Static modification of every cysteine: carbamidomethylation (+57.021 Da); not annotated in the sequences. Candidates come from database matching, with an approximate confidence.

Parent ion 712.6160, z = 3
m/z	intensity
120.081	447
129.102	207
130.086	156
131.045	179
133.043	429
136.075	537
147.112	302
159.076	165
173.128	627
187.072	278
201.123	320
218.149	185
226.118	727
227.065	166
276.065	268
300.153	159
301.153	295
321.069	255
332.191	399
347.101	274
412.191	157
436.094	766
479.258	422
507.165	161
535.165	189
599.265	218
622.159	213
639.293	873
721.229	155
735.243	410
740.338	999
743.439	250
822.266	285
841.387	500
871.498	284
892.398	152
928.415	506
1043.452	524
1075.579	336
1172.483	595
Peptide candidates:
1. [+43.0058]-SLGECCDVEDSTTCFNAK (confidence 0.80)
Neutral mass: 2134.826 Da
Peak labels: 120.081 (immonium F), 129.102 (y1-H2O), 130.086 (y1-NH3), 131.045 (b1), 133.043 (immonium C(cam)), 147.112 (y1), 159.076 (internal-GE-CO), 187.072 (internal-GE), 201.123 (y2-NH3), 218.149 (y2), 226.118 (b2-H2O), 276.065 (internal-CD), 300.153 (internal-LGE), 301.153 (b3), 321.069 (internal-CC), 332.191 (y3), 347.101 (internal-GEC), 436.094 (internal-CCD), 479.258 (y4), 535.165 (internal-CCDV), 639.293 (y5), 740.338 (y6), 841.387 (y7), 928.415 (y8), 1043.452 (y9), 1172.483 (y10)

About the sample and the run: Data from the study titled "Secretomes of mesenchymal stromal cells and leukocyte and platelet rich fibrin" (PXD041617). Origin (species): Homo sapiens. Conditions of this sample: material: L-PRF conditioned medium; extract: conditioned medium, 3 kDa ultrafiltration. For digestion, trypsin was used. How were the spectra acquired? On LTQ Orbitrap Elite, using HCD.